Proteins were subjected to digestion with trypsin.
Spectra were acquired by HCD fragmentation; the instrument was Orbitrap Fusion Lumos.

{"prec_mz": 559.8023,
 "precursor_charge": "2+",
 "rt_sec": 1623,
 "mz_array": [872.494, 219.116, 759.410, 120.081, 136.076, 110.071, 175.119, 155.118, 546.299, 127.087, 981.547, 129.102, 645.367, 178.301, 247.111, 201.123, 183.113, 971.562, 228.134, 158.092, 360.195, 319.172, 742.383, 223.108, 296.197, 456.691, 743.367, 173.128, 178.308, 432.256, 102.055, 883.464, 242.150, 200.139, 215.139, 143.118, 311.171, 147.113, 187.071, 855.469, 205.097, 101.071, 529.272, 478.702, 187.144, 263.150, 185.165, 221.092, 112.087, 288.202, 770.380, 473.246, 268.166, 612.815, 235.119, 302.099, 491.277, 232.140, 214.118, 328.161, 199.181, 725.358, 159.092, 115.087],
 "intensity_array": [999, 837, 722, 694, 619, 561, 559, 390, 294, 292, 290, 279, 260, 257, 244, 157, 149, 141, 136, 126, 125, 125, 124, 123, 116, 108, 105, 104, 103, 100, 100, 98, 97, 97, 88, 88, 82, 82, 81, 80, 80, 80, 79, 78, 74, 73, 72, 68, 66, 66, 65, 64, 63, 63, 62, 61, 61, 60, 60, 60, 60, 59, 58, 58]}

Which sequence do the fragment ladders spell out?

Taking the precursor at m/z 559.8023 with its charge of 2+, we get a neutral mass of 1117.590 Da.

y series, C-terminal residue first, counted from water plus a proton (19.018):
y1 175.119: +156.101 = R
y3 319.172: +144.053 = possibly G + S
y4 432.256: +113.084 = L/I
y5 546.299: +114.043 = N
y6 645.367: +99.068 = V
y7 759.410: +114.043 = N
y8 872.494: +113.084 = L/I
y9 971.562: +99.068 = V
Last y ion to whole peptide (MH+): 147.04 = M(+15.99)

b series, reading in from the N-terminus, initial value a proton (1.007):
b2 247.111: +246.104 = possibly M(+15.99) + V
b3 360.195: +113.084 = L/I

The steps fix M[+15.9949]VLNVNL{144.053}R, where a mass stands for residues that they leave open. L = Leu or Ile.

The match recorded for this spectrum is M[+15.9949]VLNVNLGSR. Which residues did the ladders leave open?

The gap of 144.053 is GS, calculated 144.053.
Peptide mass: 1117.591 Da (calculated).

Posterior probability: 99%
Marked peaks:
| m/z | ion |
|---|---|
| 872.494 | y8 |
| 219.116 | a2 |
| 759.410 | y7 |
| 175.119 | y1 |
| 546.299 | y5 |
| 645.367 | y6 |
| 247.111 | b2 |
| 183.113 | b2-CH4SO |
| 971.562 | y9 |
| 228.134 | internal-LN |
| 158.092 | y1-NH3 |
| 360.195 | b3 |
| 319.172 | y3 |
| 742.383 | y7-NH3 |
| 296.197 | b3-CH4SO |
| 432.256 | y4 |
| 200.139 | internal-LN-CO |
| 855.469 | y8-NH3 |
| 529.272 | y5-NH3 |
| 112.087 | immonium R-NH3 |
| 214.118 | internal-NV |
| 328.161 | internal-NVN |